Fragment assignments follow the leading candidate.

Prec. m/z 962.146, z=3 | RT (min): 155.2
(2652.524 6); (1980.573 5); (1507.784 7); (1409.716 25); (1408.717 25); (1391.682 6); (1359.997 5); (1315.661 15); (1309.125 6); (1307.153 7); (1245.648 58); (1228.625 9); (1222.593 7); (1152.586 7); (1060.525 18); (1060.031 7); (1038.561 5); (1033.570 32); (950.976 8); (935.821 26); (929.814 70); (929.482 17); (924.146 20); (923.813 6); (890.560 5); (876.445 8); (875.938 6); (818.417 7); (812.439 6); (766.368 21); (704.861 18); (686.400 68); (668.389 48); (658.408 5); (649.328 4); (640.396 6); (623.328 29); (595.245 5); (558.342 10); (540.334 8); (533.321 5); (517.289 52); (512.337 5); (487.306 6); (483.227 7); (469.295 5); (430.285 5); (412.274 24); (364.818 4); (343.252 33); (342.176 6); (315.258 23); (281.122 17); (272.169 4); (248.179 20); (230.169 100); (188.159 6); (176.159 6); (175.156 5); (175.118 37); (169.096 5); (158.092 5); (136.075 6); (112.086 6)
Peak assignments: 112.086 [imm R-NH3], 136.075 [imm Y], 158.092 [y1-NH3], 175.118 [y1], 230.169 [cleaved tag], 315.258 [a1], 342.176 [int NQV], 343.252 [b1], 412.274 [b2-H2O], 430.285 [b2], 469.295 [b3-H2O], 487.306 [b3], 517.289 [y6²⁺], 540.334 [b4-H2O], 558.342 [b4], 623.328 [y8²⁺], 658.408 [a5], 668.389 [b5-H2O], 686.400 [b5], 704.861 [y9²⁺], 812.439 [int PDK[TMT6plex]QN], 818.417 [y11²⁺], 929.482 [parent-H3PO4³⁺], 1033.570 [y6], 1222.593 [y21-H3PO4²⁺], 1228.625 [y8-NH3], 1245.648 [y8], 1391.682 [y9-NH3], 1408.717 [y9], 1409.716 [y9 M+1], 1507.784 [y10]
Possible sequences:
- [TMT6plex]-ISGAQPGS[Phospho]GANQVYPDK[TMT6plex]QNMQR | likely, 80%
- [TMT6plex]-IS[Phospho]GAQPGSGANQVYPDK[TMT6plex]QNMQR | long shot, 15%
From protein: Uncharacterized protein (CHLRE_06g263200v5, A0A2K3DMU7); Protein positions: 172-193; Precursor neutral mass: 2883.416 Da

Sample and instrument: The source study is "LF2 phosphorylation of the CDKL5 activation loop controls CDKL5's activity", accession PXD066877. The material is from Chlamydomonas reinhardtii. Sample details: method: TMT 6-plex, Q Exactive Plus. Proteins were digested with trypsin. Fragmentation was done with HCD.